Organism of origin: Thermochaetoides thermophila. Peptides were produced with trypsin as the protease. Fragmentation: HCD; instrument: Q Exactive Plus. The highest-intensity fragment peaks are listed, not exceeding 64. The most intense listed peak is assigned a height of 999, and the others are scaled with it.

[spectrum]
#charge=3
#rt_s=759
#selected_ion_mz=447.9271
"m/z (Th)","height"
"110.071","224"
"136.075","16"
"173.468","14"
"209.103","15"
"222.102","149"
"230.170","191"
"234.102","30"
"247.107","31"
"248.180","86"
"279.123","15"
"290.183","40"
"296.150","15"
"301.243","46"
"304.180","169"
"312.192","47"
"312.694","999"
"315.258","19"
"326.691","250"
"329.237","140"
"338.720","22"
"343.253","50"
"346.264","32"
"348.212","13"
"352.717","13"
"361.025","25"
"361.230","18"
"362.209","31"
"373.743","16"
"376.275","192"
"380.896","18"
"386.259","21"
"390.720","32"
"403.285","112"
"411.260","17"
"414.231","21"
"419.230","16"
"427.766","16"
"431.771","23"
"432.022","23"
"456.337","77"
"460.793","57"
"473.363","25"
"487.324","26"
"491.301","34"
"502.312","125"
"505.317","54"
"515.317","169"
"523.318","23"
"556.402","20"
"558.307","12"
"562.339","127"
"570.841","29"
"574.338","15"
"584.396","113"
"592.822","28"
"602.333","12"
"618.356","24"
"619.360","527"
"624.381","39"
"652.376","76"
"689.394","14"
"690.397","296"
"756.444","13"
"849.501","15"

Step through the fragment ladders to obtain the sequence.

Since the precursor at m/z 447.9271 has charge 3+, its neutral mass is 1340.759 Da.

y-ion series, C-terminus onward, starting at 19.018 (water plus a proton):
y1 376.275: +357.257 = K(+229.16)
y2 505.317: +129.042 = E
y3 562.339: +57.022 = G
y4 619.360: +57.021 = G
y5 690.397: +71.037 = A
Last y ion to MH+: 651.37 = a gap (residues unknown)

b series, reading in from the N-terminus, initial value a proton (1.007):
b1 329.237: +328.230 = V with the terminal +229.16
b2 515.317: +186.080 = W
b3 652.376: +137.059 = H

The peptide that matches is (tmt)-VWHAGGEK(tmt), with a calculated mass of 1340.761 Da.

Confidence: confident, 99%
Identified fragments: 376.275: y1 +K(tmt); 505.317: y2 +E; 562.339: y3 +G; 619.360: y4 +G; 690.397: y5 +A; 414.231: y6^2 +H; 329.237: b1 +(tmt)-V; 515.317: b2 +W; 652.376: b3 +H; 326.691: b3^2; 362.209: b4^2 +A; 390.720: b5^2 +G; 419.230: b6^2 +G; 602.333: y4-17; 301.243: a1; 487.324: a2; 624.381: a3; 209.103: HA internal; 110.071: imm(H); 230.170: tag ion